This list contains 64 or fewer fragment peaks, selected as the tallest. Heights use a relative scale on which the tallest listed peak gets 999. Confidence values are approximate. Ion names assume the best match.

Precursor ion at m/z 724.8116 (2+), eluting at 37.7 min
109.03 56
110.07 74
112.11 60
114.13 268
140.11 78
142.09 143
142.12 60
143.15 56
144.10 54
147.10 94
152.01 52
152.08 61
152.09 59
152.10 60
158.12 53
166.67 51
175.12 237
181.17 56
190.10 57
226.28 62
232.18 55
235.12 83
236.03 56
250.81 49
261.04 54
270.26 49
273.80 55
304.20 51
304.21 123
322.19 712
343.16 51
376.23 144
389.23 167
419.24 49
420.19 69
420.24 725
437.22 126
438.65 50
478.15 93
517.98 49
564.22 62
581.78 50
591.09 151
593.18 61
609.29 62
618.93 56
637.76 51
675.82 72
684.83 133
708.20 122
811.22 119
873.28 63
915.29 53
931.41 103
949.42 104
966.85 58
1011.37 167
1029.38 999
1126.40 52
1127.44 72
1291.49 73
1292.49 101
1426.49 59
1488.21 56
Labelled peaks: {"110.07": "immonium H", "175.12": "y1", "235.12": "int(PH)", "322.19": "y2", "420.19": "y3-NH3", "420.24": "b1", "437.22": "y3", "478.15": "int(PHY[+79.9663])", "564.22": "b6²⁺", "593.18": "int(PHY[+79.9663]D)", "637.76": "b7²⁺", "675.82": "p-H3PO4²⁺", "708.20": "int(PHY[+79.9663]DD)", "1011.37": "y7-H2O", "1029.38": "y7", "1127.44": "b6"}
Candidate peptides:
#1 [+304.2071]-DPHY[+79.9663]DDFR | strong
Modified residues: a TMTpro tag on the N-terminus and phosphorylation on Y4; Chemical formula: C55[13C]7H87N14[15N]2O22P; Calculated monoisotopic mass: 1447.6094 Da; Share of listed intensity explained: 50%; Bond coverage: 4 of 7; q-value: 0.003; Organism: Homo sapiens; Measured neutral mass: 1447.609 Da; Order not fixed by the main ion series: P2-D5

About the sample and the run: Material from Homo sapiens was analysed. Sample conditions: material: cultured cancer cells; medium: RPMI-1640 with 10% FBS; extract: phosphotyrosine peptide immunoprecipitation then Fe-NTA enrichment. Protein cleavage by trypsin. For these measurements the instrument was Orbitrap Exploris 480 and fragmentation was done by HCD.